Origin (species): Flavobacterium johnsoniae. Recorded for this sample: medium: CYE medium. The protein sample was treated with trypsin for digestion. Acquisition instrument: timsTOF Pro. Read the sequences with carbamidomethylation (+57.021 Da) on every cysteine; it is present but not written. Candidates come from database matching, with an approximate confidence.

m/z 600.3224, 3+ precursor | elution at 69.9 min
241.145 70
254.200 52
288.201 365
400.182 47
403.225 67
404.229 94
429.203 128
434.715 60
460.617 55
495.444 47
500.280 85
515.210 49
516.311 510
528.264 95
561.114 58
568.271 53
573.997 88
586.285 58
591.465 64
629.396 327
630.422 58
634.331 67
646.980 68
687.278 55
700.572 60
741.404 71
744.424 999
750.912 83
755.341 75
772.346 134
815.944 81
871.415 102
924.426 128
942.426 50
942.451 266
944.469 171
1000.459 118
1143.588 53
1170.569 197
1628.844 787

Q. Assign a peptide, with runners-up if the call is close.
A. GIEEVKGNDIDILDLR - high

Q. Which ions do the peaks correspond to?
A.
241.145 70 ?
254.200 52 ?
288.201 365 y2
400.182 47 int GNDI
403.225 67 y3
404.229 94 ?
429.203 128 b4
434.715 60 ?
460.617 55 ?
495.444 47 ?
500.280 85 ?
515.210 49 ?
516.311 510 y4
528.264 95 b5
561.114 58 ?
568.271 53 ?
573.997 88 ?
586.285 58 ?
591.465 64 ?
629.396 327 y5
630.422 58 ?
634.331 67 ?
646.980 68 ?
687.278 55 ?
700.572 60 ?
741.404 71 y13-H2O++
744.424 999 y6
750.912 83 ?
755.341 75 ?
772.346 134 ?
815.944 81 ?
871.415 102 ?
924.426 128 b9-H2O
942.426 50 ?
942.451 266 b9
944.469 171 ?
1000.459 118 ?
1143.588 53 y10
1170.569 197 b11
1628.844 787 y14